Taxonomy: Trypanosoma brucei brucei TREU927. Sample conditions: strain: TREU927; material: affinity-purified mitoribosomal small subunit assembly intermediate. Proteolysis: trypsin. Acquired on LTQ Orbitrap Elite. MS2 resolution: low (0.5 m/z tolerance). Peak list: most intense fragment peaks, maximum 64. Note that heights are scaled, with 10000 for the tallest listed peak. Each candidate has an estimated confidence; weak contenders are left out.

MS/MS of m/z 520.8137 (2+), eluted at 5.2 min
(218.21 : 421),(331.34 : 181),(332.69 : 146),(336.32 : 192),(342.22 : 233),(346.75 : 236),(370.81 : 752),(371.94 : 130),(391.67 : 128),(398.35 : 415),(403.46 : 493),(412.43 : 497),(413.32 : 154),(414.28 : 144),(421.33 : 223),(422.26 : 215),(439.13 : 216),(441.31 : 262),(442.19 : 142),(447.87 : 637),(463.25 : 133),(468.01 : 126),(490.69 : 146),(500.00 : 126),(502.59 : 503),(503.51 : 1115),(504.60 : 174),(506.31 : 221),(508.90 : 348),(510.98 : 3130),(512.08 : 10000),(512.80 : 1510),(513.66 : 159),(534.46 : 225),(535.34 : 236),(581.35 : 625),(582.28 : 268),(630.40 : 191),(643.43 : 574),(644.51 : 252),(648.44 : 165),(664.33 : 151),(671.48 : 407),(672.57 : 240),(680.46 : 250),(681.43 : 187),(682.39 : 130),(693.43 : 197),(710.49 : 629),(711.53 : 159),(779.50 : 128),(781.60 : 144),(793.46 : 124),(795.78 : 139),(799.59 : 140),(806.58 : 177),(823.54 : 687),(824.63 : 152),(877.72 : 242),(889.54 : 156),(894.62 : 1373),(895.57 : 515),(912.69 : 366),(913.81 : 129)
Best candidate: QLRPSQLAK (99%)
Mods: none; Monoisotopic mass: 1039.6138 Da; Precursor mass error: -0.9 ppm; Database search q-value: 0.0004; Source protein: Uncharacterized protein (Tb06.2N9.850, Q584W3); Position in protein: 11-19; Observed mass: 1039.613 Da; Residues whose order the peaks leave open: L2-R3, P4-Q6
Peaks accounted for: 512.08 = prec-H2O^2, 894.62 = b(8), 823.54 = b(7), 710.49 = b(6), 643.43 = y(6), 218.21 = y(2), 398.35 = b(3), 912.69 = y(8), 441.31 = y(4)-H2O, 644.51 = y(6) M+1, 711.53 = b(6) M+1, 824.63 = b(7) M+1, 913.81 = y(8) M+1